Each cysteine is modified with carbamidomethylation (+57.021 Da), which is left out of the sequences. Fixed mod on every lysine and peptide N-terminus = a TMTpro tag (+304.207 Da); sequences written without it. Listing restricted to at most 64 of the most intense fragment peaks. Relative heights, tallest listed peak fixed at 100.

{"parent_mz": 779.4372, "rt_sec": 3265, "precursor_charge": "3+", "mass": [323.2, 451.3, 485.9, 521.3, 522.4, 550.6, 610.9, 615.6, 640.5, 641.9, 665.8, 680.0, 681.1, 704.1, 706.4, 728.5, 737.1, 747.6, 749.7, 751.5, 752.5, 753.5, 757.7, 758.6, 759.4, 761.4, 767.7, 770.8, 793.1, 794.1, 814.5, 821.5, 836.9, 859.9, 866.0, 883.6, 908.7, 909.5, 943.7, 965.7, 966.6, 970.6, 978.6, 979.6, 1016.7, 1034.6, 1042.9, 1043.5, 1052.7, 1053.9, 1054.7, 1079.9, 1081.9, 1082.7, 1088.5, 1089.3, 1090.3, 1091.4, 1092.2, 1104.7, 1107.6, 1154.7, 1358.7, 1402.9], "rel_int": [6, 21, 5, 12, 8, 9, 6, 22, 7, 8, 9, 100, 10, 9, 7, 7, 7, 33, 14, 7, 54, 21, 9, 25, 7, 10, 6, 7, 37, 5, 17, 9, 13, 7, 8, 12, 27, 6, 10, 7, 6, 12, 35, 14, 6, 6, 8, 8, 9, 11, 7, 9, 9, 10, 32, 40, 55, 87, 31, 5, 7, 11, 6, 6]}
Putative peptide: TDFKEEPEPGFK
Probability: 0.99
Mods: only the fixed ones | Chemical formula: C89[13C]21H169N17[15N]6O31 | Precursor mass error: +0.7 ppm | Intensity explained: 38% | Cleavages seen: 6 of 11 | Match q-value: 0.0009 | Protein's organism: Homo sapiens | Precursor neutral mass: 2335.290 Da | Stretches of unproven order: T1-D2, F3-E5, P9-F11
Annotation:
451.3  y1
521.3  b2
615.6  b5^2+
640.5  a3
680.0  b6^2+
728.5  b7^2+
752.5  y4
753.5  y4 isotope
793.1  b8^2+
908.7  y10^2+
943.7  b11^2+
978.6  y6
979.6  y6 isotope
1082.7  b4-H2O
1107.6  y7
1358.7  b6

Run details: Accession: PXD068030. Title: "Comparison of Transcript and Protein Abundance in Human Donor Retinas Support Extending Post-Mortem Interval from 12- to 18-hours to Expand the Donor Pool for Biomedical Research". The sample originates from Homo sapiens. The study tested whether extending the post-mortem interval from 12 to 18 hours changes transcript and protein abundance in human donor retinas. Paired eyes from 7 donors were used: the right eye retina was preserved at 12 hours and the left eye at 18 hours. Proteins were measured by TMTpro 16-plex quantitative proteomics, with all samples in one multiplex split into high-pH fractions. Recorded for this sample: material: retina (macular punch inferior to fovea); mixed in multiplex: post-mortem interval 12 h and 18 h, 7 donors; fraction: high pH fraction 26% acetonitrile. Proteins were cut into peptides with trypsin. Instrument: Orbitrap Eclipse, CID. MS2 resolution: low (0.5 m/z tolerance).